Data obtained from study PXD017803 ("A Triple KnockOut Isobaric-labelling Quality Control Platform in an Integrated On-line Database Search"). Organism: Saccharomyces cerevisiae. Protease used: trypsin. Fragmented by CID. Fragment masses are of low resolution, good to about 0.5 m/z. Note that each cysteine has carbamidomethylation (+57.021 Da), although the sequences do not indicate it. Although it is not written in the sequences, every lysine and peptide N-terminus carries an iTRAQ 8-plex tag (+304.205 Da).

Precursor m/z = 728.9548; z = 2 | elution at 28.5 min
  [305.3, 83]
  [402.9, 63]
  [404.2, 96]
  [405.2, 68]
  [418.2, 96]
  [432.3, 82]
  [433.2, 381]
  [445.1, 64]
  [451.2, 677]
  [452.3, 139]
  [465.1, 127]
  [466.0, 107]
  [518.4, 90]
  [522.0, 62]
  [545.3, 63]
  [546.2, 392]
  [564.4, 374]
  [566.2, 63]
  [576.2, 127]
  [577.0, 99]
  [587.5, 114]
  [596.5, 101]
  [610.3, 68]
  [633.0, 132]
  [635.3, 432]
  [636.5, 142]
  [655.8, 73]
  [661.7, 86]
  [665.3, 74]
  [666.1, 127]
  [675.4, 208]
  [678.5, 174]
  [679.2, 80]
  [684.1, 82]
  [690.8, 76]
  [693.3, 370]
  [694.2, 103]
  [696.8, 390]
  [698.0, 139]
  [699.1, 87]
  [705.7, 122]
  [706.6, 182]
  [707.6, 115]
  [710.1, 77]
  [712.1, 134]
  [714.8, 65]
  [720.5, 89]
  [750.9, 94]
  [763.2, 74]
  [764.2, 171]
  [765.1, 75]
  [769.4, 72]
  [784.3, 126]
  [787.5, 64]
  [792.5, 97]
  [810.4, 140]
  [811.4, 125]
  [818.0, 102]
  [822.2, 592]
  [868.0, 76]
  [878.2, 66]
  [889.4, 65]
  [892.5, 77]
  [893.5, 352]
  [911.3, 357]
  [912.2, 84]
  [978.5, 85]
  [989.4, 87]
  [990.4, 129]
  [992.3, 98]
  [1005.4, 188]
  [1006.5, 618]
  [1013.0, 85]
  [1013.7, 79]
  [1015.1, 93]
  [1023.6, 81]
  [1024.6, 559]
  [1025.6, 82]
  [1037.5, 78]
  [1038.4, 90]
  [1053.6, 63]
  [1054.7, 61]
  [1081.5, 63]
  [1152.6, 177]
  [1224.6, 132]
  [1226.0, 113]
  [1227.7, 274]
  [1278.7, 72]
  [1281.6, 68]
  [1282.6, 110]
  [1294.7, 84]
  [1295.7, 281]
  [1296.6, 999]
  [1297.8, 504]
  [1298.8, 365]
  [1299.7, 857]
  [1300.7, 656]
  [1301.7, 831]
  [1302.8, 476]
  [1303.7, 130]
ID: QIFEALK 0.99
Calculated mass: 1455.8911 Da
Matched intensity: 34%
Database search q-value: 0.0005
Protein match: ATP-dependent bile acid permease (YBT1, P32386)
Protein positions: 1486-1492
Protein's organism: Saccharomyces cerevisiae
Peak identities: y1 +K (451.2), y2 +L (564.4), y3 +A (635.3), y4 +E (764.2), y5 +F (911.3), y6 +I (1024.6), b1 +Q (433.2), b2 +I (546.2), b3 +F (693.3), b4 +E (822.2), b5 +A (893.5), b6 +L (1006.5), b3-H2O (675.4), b6-NH3 (989.4), a2 (518.4), a3 (665.3), y1 13C (452.3), y3 13C (636.5), b3 13C (694.2), y4 13C (765.1), y5 13C (912.2), y6 13C (1025.6)